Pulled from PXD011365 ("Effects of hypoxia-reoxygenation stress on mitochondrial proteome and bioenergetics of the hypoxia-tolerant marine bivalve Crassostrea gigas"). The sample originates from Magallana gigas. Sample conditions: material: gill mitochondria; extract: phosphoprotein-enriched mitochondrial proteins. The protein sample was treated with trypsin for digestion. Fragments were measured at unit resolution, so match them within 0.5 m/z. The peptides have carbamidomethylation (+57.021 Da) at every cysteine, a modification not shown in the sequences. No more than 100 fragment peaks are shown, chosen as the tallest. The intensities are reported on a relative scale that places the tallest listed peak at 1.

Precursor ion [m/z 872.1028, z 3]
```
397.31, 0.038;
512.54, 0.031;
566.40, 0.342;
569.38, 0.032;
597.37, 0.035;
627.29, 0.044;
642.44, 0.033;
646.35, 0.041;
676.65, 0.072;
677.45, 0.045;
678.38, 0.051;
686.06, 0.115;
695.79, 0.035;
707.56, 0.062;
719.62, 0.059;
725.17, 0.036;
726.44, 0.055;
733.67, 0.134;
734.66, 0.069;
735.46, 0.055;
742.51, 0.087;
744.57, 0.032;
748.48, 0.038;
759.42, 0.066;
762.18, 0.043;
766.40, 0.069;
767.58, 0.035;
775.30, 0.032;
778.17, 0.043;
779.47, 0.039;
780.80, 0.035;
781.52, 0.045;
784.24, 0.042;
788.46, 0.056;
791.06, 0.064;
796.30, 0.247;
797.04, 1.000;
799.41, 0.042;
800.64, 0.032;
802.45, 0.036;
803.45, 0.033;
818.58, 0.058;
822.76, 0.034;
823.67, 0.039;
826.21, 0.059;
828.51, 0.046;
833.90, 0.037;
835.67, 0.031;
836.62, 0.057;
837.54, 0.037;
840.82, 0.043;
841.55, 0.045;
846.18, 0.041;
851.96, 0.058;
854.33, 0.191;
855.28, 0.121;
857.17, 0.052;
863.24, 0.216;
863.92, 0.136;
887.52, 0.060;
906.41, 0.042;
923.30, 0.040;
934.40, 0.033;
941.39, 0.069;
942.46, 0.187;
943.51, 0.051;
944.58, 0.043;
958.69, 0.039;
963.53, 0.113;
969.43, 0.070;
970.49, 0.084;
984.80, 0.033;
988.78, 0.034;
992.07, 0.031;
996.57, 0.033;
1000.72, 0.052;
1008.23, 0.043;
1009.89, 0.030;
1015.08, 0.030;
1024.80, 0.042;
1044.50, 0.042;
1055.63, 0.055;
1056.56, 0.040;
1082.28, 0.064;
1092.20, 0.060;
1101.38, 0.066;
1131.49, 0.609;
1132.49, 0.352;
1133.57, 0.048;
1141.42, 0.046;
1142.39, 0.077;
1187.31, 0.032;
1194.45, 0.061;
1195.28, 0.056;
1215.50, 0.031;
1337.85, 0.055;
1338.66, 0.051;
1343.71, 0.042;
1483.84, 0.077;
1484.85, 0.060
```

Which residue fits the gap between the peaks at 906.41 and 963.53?
A difference of 57.12 is observed; it matches glycine (G), residue mass 57.02.

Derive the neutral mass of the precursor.
(m/z − 1.00728) × 3 = 2613.287 Da.

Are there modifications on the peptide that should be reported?
None to report.

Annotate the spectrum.
906.41  y8
963.53  y9 +G
1131.49  y11 +PA
566.40  y11++
646.35  b6
759.42  b7 +L
887.52  b8 +K
686.06  b13++
1483.84  b14 +L
742.51  b14++
733.67  b14-H2O++
1132.49  y11 iso1
1484.85  b14 iso1

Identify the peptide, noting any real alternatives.
VIDSCALKPDIASLPAGDETEVGEK
Confidence: 0.99
Other possibilities: -

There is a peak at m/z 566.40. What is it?
m/z 566.40 is due to y11++, that is, the last 11 residues (PAGDETEVGEK), charge 2+.

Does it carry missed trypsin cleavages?
No missed sites.